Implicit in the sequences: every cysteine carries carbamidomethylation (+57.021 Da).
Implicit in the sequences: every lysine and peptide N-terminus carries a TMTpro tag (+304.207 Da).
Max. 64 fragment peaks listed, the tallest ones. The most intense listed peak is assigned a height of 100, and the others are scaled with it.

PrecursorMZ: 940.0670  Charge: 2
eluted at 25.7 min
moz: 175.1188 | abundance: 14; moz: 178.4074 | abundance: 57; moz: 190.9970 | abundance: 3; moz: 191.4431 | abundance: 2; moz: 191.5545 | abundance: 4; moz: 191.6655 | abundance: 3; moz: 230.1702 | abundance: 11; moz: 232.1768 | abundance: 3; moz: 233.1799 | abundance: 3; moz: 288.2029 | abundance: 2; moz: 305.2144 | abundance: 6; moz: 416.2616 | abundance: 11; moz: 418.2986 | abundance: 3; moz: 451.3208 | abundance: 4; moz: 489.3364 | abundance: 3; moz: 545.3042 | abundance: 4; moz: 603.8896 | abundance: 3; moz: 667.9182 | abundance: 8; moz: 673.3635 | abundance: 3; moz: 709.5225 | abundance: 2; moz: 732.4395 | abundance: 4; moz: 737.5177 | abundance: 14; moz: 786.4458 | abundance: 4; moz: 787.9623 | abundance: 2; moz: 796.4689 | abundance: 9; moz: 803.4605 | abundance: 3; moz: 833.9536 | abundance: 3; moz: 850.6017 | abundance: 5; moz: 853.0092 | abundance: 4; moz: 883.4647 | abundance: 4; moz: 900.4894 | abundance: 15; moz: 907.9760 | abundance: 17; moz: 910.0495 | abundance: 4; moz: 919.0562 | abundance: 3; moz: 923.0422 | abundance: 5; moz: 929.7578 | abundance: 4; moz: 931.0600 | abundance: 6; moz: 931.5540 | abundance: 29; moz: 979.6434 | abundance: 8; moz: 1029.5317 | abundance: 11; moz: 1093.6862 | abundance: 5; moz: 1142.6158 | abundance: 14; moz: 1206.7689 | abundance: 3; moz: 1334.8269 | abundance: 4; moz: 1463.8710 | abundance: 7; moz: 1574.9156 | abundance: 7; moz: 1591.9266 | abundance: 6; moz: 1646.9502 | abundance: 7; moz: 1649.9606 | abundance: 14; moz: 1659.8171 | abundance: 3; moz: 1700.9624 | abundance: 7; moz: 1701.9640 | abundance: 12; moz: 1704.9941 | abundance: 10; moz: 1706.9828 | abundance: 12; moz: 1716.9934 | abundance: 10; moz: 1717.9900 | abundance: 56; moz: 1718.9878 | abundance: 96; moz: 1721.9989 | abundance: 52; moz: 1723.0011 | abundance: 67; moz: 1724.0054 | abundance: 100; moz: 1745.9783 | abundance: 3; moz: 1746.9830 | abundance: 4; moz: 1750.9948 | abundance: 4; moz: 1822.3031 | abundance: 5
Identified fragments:
- 175.12: y1
- 288.20: y2
- 416.26: y3
- 545.30: y4
- 673.36: y5
- 786.45: y6
- 900.49: y7
- 1029.53: y8
- 1142.62: y9
- 737.52: b1
- 850.60: b2
- 979.64: b3
- 1093.69: b4
- 1206.77: b5
- 603.89: b5²⁺
- 1334.83: b6
- 667.92: b6²⁺
- 1463.87: b7
- 732.44: b7²⁺
- 1591.93: b8
- 796.47: b8²⁺
- 853.01: b9²⁺
- 883.46: y7-NH3
- 1574.92: b8-NH3
- 787.96: b8-NH3²⁺
- 709.52: a1
- 931.06: prec-H2O²⁺
- 931.55: prec-NH3²⁺
- 305.21: intact tag
Peptide: KIENLQEQLR (0.99)
PTMs: only the fixed ones; Precursor error: +0.6 ppm; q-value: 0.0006; Observed mass: 1878.119 Da; Residues whose order the peaks leave open: none

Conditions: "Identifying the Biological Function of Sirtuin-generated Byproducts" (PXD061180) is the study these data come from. Organism: Homo sapiens. Experimental condition: strain: HCT116; material: cell lysate; extract: soluble fraction after 48-58 °C heat gradient; multiplexed treatments: water control, O-acetyl-ADP-ribose, ADP-ribose, nicotinamide, NAD, AMP (1 mM each). Proteolysis: trypsin. Tandem mass spectra were obtained on Orbitrap Fusion Lumos by means of HCD fragmentation.